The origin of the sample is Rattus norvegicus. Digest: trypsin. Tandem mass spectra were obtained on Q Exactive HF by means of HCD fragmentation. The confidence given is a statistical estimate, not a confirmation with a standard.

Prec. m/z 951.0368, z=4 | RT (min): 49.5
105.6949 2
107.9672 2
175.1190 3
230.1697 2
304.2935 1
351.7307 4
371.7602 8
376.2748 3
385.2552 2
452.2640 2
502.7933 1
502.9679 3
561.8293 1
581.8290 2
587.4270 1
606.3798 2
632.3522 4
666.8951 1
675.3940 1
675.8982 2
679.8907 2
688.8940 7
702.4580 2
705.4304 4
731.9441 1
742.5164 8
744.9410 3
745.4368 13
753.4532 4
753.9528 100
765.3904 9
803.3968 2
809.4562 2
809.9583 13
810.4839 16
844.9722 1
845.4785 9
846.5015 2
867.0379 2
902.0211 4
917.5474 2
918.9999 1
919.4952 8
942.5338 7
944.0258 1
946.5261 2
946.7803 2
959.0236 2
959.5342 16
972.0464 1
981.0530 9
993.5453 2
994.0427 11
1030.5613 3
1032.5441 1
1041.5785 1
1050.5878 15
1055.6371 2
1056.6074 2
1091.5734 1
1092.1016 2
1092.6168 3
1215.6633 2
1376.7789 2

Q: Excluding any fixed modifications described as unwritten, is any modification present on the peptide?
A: Reportable modification: yes; a TMT 6/10/11-plex tag on the N-terminus, a TMT 6/10/11-plex tag on K1, trioxidation on C16 and a TMT 6/10/11-plex tag on K26.

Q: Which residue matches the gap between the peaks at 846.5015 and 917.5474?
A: The spacing of 71.0459 matches alanine (A), whose residue mass is 71.0371.

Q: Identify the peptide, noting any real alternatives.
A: [TMT6plex]-K[TMT6plex]DGSASGTTLLEALDC[Trioxidation]ILPPTRPTDK[TMT6plex]PLR
Estimated probability: 90%
Not ruled out: n/a

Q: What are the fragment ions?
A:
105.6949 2 n/a
107.9672 2 n/a
175.1190 3 y1
230.1697 2 cleaved tag
304.2935 1 n/a
351.7307 4 b2++
371.7602 8 y4++
376.2748 3 n/a
385.2552 2 y3
452.2640 2 PPTR internal
502.7933 1 b6++
502.9679 3 y11+++
561.8293 1 n/a
581.8290 2 b8++
587.4270 1 b1
606.3798 2 y8++
632.3522 4 b9++
666.8951 1 n/a
675.3940 1 n/a
675.8982 2 n/a
679.8907 2 b10-H2O++
688.8940 7 b10++
702.4580 2 b2
705.4304 4 y10++
731.9441 1 n/a
742.5164 8 y4
744.9410 3 y11-H2O++
745.4368 13 b11++
753.4532 4 n/a
753.9528 100 y11++
765.3904 9 n/a
803.3968 2 n/a
809.4562 2 n/a
809.9583 13 b12++
810.4839 16 y12++
844.9722 1 n/a
845.4785 9 b13++
846.5015 2 b4
867.0379 2 y13++
902.0211 4 b14++
917.5474 2 b5
918.9999 1 n/a
919.4952 8 n/a
942.5338 7 y14++
944.0258 1 n/a
946.5261 2 prec-H2O++++
946.7803 2 prec-NH3++++
959.0236 2 n/a
959.5342 16 b15++
972.0464 1 n/a
981.0530 9 n/a
993.5453 2 n/a
994.0427 11 n/a
1030.5613 3 n/a
1032.5441 1 n/a
1041.5785 1 n/a
1050.5878 15 n/a
1055.6371 2 y7
1056.6074 2 n/a
1091.5734 1 b17++
1092.1016 2 y17++
1092.6168 3 n/a
1215.6633 2 n/a
1376.7789 2 b10

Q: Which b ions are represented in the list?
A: b1, b2, b4, b5, b6, b8, b9, b10, b11, b12, b13, b14, b15 and b17.

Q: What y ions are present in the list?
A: y1, y3, y4, y7, y8, y10, y11, y12, y13, y14 and y17.

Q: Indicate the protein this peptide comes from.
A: Elongation factor 1-alpha 1 (Eef1a1, P62630), residues 219 to 247; number of other genes with the same peptide: 3.